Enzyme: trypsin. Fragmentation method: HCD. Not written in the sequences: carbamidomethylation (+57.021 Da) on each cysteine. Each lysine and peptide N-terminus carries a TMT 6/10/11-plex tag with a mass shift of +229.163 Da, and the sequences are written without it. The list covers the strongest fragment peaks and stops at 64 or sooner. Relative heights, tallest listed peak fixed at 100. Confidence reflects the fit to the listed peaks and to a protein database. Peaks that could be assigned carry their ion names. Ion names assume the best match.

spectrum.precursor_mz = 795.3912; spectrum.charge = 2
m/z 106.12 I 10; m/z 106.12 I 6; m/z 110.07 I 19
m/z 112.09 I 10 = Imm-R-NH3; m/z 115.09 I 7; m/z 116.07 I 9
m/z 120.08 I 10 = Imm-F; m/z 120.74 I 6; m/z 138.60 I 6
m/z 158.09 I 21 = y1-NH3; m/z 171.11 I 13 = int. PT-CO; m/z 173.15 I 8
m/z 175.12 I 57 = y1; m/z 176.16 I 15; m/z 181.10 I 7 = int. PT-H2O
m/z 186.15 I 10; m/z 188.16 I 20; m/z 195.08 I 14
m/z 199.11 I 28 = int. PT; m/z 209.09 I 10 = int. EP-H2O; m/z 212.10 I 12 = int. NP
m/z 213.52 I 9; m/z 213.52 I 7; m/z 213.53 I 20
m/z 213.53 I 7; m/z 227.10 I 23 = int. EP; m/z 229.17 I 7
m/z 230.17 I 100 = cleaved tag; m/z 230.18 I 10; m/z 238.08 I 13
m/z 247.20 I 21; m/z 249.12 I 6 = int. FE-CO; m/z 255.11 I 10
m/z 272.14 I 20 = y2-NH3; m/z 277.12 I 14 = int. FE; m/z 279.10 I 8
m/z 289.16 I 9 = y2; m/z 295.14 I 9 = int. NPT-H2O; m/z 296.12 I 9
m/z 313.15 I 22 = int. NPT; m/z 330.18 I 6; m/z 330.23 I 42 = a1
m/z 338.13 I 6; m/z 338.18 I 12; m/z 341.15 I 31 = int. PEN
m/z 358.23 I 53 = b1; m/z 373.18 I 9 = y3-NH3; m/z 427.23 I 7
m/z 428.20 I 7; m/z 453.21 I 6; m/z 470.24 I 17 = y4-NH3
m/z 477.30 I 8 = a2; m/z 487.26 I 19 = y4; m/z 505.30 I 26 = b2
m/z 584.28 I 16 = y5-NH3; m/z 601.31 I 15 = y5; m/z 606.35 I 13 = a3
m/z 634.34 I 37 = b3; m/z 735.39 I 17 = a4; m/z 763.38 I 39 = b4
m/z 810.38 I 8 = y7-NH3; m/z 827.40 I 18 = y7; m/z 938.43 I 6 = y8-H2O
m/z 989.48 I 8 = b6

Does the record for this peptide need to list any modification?
The answer is no.

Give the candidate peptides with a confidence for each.
QFEEPENPTNR
Reliability: 0.99
Alternatives: nothing close

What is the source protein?
Protein phosphatase PP2A 55 kDa regulatory subunit (tws, P36872), residues 321 to 331 (shared; other genes: 1).

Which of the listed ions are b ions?
b1, b2, b3, b4 and b6.

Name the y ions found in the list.
y1, y2, y4, y5 and y7.

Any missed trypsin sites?
No.